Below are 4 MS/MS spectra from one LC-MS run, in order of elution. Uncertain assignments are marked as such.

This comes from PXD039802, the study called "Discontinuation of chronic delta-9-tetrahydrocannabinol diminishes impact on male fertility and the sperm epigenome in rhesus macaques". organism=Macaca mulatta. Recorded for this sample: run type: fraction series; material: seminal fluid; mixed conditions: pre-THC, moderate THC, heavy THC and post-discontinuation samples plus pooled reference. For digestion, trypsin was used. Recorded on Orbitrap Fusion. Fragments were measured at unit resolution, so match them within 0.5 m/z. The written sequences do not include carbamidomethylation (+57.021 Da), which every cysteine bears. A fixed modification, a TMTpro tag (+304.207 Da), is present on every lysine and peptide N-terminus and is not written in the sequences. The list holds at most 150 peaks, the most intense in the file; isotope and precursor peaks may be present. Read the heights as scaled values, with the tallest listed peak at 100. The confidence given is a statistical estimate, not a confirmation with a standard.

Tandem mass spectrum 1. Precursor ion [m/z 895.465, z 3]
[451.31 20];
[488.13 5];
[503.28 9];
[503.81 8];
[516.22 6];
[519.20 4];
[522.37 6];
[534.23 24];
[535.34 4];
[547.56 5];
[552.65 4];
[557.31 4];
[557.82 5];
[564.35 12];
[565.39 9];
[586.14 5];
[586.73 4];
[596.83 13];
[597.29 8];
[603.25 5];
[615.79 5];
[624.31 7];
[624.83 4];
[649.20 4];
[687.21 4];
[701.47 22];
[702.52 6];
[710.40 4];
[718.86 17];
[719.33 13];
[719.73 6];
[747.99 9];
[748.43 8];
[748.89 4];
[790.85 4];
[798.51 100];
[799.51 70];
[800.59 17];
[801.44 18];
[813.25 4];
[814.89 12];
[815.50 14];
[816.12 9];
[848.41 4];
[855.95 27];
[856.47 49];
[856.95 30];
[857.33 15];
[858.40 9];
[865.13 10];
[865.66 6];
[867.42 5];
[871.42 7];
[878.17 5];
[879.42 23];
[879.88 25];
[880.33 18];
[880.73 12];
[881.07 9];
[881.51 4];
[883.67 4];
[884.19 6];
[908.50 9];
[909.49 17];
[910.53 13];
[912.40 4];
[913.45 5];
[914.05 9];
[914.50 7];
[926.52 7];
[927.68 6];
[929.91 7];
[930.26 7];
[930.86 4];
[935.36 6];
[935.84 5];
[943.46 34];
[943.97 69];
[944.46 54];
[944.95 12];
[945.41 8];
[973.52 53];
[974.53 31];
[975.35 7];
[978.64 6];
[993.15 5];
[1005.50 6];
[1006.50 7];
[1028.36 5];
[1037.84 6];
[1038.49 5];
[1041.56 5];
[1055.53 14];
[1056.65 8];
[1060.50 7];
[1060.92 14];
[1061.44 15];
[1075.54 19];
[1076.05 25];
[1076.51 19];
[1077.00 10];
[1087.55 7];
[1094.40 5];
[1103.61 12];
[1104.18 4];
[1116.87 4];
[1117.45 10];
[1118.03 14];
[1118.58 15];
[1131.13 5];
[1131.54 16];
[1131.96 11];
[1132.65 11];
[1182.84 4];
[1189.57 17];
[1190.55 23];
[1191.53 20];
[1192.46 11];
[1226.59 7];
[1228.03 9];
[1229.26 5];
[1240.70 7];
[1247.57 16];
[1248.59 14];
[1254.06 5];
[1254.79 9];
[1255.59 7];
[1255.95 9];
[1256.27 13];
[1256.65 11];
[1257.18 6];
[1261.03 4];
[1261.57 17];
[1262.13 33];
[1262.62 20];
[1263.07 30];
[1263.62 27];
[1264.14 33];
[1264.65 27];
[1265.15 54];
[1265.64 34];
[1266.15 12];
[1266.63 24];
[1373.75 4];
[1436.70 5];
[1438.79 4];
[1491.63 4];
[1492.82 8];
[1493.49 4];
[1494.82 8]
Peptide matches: none found

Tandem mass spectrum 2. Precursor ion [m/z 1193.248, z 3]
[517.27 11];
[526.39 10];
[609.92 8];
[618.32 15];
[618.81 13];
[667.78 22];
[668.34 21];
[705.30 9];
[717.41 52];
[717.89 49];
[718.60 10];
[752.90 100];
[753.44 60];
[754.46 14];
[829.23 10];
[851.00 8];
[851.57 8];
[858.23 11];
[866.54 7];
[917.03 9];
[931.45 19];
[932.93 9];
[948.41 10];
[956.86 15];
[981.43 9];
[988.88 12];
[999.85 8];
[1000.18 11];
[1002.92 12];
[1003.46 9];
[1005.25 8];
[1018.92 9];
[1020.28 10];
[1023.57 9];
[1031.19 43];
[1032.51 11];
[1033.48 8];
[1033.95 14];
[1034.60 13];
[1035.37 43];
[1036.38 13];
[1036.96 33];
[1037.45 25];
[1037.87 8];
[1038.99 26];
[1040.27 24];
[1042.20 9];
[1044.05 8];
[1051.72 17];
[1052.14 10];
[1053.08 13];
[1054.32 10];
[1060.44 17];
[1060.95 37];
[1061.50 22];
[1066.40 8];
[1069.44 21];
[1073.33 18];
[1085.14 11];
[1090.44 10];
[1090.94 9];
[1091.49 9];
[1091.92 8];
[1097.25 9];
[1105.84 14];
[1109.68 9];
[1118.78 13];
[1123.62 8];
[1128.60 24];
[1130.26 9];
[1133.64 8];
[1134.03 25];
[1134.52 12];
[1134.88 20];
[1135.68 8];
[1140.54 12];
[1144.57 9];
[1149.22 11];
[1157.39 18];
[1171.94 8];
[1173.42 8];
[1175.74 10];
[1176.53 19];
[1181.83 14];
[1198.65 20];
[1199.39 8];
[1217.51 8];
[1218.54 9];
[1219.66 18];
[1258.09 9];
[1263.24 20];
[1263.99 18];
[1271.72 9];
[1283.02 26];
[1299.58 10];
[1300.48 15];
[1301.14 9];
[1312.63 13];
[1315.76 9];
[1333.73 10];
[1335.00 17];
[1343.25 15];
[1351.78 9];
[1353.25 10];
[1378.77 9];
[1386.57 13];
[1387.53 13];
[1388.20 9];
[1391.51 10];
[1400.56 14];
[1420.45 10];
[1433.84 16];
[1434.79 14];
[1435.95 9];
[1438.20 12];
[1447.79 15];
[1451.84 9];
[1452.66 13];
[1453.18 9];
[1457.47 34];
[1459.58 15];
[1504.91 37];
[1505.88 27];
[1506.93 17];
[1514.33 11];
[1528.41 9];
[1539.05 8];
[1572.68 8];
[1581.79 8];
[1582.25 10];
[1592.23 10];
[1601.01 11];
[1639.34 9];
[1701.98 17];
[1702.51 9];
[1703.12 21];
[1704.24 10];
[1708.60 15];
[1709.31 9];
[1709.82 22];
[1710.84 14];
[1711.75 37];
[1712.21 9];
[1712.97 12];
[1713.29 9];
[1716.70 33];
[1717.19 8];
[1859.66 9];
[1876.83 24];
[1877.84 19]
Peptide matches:
#1 KGPCPSVVAPVCGSDASTYSNECELQR with an M+1 precursor | confident, 99%
Stretches of unproven order: K1-S6, P10-V11, G13-S14, N21-E22, C23-Q26
Assignments:
mz,ion
705.30,y5
717.41,b8²⁺
752.90,b9²⁺
948.41,y7
1034.60,b4-NH3
1035.37,y8
1036.38,y8 M+1
1036.96,y18²⁺
1051.72,b4 or b15-H2O²⁺
1060.95,b15²⁺
1171.94,y21²⁺
1198.65,y9
1217.51,b6-H2O
1271.72,b19²⁺
1299.58,y10
1386.57,y11
1387.53,y11 M+1
1433.84,b8
1434.79,b8 M+1
1457.47,y12
1504.91,b9
1505.88,b9 M+1
1572.68,y13
1701.98,b26²⁺
1716.70,y15
1876.83,y16
1877.84,y16 M+1

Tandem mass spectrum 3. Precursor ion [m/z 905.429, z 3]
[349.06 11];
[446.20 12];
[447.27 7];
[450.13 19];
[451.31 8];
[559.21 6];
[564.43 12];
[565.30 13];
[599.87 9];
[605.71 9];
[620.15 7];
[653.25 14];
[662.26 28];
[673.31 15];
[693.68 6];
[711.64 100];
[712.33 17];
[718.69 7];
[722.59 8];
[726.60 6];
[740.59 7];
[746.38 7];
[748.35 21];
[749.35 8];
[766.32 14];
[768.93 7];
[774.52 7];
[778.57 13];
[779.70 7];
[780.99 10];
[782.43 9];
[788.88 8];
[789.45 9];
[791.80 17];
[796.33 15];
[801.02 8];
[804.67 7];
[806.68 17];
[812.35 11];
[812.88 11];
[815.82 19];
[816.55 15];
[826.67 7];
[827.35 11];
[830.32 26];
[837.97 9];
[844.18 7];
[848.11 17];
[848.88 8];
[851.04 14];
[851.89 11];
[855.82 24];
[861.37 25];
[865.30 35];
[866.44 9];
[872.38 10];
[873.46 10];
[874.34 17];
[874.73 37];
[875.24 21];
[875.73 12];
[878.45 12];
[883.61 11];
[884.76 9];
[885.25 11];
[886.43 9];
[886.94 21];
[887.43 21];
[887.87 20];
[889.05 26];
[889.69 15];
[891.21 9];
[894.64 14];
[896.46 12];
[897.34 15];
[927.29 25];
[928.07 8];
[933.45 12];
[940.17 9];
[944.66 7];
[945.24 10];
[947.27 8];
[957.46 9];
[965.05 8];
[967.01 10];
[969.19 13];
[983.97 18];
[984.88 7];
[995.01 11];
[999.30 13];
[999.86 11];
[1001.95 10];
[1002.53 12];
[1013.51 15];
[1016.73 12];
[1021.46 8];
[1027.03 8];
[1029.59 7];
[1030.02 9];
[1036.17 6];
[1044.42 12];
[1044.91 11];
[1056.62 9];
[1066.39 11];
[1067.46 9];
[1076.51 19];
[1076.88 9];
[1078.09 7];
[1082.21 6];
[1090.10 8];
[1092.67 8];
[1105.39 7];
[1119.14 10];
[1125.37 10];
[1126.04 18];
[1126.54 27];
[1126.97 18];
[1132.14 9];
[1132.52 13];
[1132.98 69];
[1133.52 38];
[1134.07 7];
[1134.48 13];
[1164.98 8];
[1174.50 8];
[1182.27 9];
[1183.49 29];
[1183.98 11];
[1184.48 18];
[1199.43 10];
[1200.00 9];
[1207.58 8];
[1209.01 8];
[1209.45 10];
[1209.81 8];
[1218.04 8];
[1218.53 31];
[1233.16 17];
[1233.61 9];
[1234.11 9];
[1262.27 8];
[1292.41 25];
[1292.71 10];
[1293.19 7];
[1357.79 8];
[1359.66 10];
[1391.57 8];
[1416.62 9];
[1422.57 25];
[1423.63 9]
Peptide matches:
#1 STCSGDSGGPLVCDGVLQGITSWG | probable, 90%
Termini: one end was not made by the enzyme
Stretches of unproven order: S1-C3, S4-S7, G8-L11, D14-V16, S22-G24
Assignments:
mz,ion
349.06,y3
450.13,y4
451.31,y4 M+1
620.15,y6
653.25,b3
711.64,b12²⁺
748.35,y7
749.35,y7 M+1
791.80,b13²⁺
861.37,y8
983.97,b17²⁺
999.30,b7
1076.51,b19²⁺
1132.52,y11
1132.98,b20²⁺
1174.50,b21-H2O²⁺
1183.49,b21²⁺
1292.41,y12
1391.57,y13
1422.57,b12
1423.63,b12 M+1

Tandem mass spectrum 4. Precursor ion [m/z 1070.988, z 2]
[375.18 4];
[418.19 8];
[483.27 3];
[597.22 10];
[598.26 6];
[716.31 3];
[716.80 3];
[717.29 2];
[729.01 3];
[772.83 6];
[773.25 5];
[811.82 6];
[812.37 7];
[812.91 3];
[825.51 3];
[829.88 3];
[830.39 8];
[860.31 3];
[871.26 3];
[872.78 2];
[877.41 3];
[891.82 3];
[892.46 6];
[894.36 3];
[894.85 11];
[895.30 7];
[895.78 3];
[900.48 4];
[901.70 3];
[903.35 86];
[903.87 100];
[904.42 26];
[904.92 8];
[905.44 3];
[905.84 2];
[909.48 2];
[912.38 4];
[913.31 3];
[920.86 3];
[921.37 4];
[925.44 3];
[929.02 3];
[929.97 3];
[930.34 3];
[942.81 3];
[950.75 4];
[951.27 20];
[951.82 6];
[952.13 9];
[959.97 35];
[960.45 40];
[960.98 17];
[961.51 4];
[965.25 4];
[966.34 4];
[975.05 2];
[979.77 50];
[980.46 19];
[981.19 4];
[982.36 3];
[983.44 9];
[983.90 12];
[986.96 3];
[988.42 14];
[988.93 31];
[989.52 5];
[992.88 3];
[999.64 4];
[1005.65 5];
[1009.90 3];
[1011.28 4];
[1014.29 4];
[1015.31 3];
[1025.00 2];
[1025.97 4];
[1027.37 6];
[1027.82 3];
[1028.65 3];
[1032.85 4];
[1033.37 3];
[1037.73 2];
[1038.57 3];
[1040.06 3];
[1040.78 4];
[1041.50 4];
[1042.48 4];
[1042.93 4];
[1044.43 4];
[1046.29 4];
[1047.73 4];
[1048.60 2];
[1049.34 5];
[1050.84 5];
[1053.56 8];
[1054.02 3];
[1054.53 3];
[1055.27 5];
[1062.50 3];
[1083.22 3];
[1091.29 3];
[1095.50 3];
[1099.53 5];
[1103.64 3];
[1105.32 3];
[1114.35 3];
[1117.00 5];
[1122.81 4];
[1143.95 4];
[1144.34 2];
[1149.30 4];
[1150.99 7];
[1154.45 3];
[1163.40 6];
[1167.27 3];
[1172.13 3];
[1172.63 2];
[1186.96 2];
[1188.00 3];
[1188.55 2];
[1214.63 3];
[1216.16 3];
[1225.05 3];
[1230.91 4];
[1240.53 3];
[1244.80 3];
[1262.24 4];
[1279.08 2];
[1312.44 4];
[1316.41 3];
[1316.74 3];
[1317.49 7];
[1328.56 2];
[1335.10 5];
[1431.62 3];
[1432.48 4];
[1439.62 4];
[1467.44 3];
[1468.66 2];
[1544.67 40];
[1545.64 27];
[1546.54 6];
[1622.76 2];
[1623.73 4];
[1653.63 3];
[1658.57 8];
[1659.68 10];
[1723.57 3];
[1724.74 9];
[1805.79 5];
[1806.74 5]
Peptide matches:
#1 LSCM[Oxidation]TNCEDINFLGF | probable, 90%
Termini: one end was not made by the enzyme
Stretches of unproven order: S2-M4, T5-N6, C7-E8, L13-F15
Assignments:
mz,ion
418.19,b1
483.27,y4
597.22,y5
812.37,b4
895.30,b5-H2O
1027.37,b6
1114.35,y9
1316.41,b8
1431.62,b9
1544.67,b10
1545.64,b10 M+1
1658.57,b11
1723.57,y14
1805.79,b12
1806.74,b12 M+1